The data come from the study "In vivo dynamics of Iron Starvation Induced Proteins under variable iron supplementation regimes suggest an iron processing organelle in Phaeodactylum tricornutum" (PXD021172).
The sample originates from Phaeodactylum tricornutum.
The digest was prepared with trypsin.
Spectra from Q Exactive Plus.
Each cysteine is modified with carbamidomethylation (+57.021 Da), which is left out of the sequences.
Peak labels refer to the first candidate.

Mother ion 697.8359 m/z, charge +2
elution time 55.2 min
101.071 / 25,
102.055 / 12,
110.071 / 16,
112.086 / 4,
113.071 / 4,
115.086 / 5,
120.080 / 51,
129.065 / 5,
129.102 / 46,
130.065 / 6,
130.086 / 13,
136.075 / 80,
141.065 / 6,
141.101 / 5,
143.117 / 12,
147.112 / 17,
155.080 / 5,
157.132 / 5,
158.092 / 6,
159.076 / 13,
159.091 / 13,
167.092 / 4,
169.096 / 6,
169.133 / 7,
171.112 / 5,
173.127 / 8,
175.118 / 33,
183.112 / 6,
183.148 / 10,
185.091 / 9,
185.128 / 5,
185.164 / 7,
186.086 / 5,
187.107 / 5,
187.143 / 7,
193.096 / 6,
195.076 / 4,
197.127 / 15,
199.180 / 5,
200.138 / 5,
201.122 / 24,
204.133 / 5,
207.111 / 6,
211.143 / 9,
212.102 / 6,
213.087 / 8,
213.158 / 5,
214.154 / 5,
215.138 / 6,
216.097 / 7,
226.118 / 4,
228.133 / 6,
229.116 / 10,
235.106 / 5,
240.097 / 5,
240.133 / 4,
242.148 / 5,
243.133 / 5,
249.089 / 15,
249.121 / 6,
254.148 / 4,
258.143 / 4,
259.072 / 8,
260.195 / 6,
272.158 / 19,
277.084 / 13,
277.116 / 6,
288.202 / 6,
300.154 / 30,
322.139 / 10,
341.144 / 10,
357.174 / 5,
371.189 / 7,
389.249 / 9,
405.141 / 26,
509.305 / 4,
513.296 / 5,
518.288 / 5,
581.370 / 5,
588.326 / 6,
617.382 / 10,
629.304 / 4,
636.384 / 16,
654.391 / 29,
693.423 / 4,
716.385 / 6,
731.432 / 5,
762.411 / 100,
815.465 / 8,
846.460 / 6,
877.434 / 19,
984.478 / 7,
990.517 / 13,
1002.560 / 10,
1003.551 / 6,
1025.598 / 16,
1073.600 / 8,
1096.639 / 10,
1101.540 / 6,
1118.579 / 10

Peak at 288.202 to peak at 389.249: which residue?
The spacing of 101.047 matches threonine (T), whose residue mass is 101.048.

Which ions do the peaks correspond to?
175.118	y1
288.202	y2
389.249	y3
518.288	y4
762.411	y6
877.434	y7
990.517	y8
1118.579	y9
277.084	b2
405.141	b3
158.092	y1-NH3
213.087	b2-CH4SO
259.072	b2-H2O
341.144	b3-CH4SO
249.089	a2
357.174	int QLD
371.189	int EQL
101.071	imm Q
102.055	imm E
112.086	imm R-NH3
120.080	imm F

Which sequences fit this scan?
1) M[Oxidation]EQLDPFETLR [near certain, 99%]

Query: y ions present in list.
y1, y2, y3, y4, y6, y7, y8 and y9.

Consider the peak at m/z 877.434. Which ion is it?
The annotation at m/z 877.434 is y7, which stands for the last 7 residues (DPFETLR), charge 1+.